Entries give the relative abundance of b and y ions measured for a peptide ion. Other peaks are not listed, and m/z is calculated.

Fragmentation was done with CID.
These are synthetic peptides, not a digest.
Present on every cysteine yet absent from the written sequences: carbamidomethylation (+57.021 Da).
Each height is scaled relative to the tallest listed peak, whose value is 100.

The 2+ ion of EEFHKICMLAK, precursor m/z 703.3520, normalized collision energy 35
218.1499 6 y2
259.0925 6 b2
311.6562 4 y5++
331.2340 12 y3
406.1609 8 b3
462.2745 13 y4
472.7184 6 b7++
500.7752 38 y8++
538.2386 6 b8++
543.2198 23 b4
574.3094 100 y9++
594.7806 13 b9++
622.3051 44 y5
630.2992 40 b10++
638.8307 87 y10++
671.3148 87 b5
735.3892 83 y6
784.3988 19 b6
863.4841 71 y7
944.4294 4 b7
1000.5430 27 y8
1075.4700 8 b8
1147.6115 8 y9
1188.5540 21 b9
1259.5912 29 b10
1276.6541 2 y10

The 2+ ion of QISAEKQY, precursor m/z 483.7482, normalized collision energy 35
182.0812 62 y1
242.1499 30 b2
284.1423 2 y4++
310.1397 12 y2
319.6609 1 y5++
329.1819 5 b3
363.1768 40 y6++
393.2112 26 b7++
400.2191 6 b4
419.7189 9 y7++
438.2347 80 y3
529.2617 6 b5
567.2773 41 y4
638.3144 17 y5
657.3566 15 b6
725.3464 100 y6
785.4152 26 b7
838.4305 2 y7

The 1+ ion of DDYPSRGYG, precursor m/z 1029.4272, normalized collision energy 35
636.3100 3 y6
734.3104 2 b6
799.3734 100 y7
914.4003 23 y8
954.3952 1 b8

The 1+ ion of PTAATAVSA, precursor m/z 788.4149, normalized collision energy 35
270.1448 3 b3
341.1819 7 b4
442.2296 11 b5
448.2402 3 y5
513.2667 47 b6
519.2773 2 y6
590.3144 2 y7
612.3351 100 b7
699.3672 40 b8

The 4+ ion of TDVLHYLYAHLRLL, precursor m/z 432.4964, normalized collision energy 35
217.0819 5 b2
283.6503 2 b5++
326.2187 2 y5++
387.8975 1 y9+++
401.2871 1 y3
405.2049 2 b10+++
443.2689 2 y7++
471.2785 21 y11+++
499.8109 3 y8++
504.3013 100 y12+++
514.3712 3 y4
542.6436 82 y13+++
581.3426 9 y9++
649.8720 7 y10++
651.4301 3 y5
706.4141 2 y11++

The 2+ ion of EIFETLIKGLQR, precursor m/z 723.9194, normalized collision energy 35
243.1339 3 b2
303.1775 3 y2
390.2024 3 b3
416.2616 5 y3
464.8005 12 y8++
473.2831 81 y4
519.2449 3 b4
529.3218 7 y9++
601.3780 59 y5
602.8561 69 y10++
620.2926 5 b5
659.3981 10 y11++
714.4621 100 y6
733.3767 11 b6
827.5461 25 y7
846.4608 8 b7
928.5938 31 y8
1031.5771 2 b9
1057.6365 11 y9
1144.6613 2 b10
1204.7048 10 y10
1272.7198 2 b11

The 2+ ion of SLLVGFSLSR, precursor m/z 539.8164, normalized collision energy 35
175.1190 2 y1
201.1234 18 b2
262.1510 9 y2
314.2074 44 b3
375.2350 8 y3
413.2758 38 b4
439.7584 35 y8++
462.2671 18 y4
470.2973 11 b5
609.3355 23 y5
617.3657 10 b6
666.3569 100 y6
704.3978 5 b7
765.4254 52 y7
817.4818 5 b8
878.5094 28 y8
904.5139 3 b9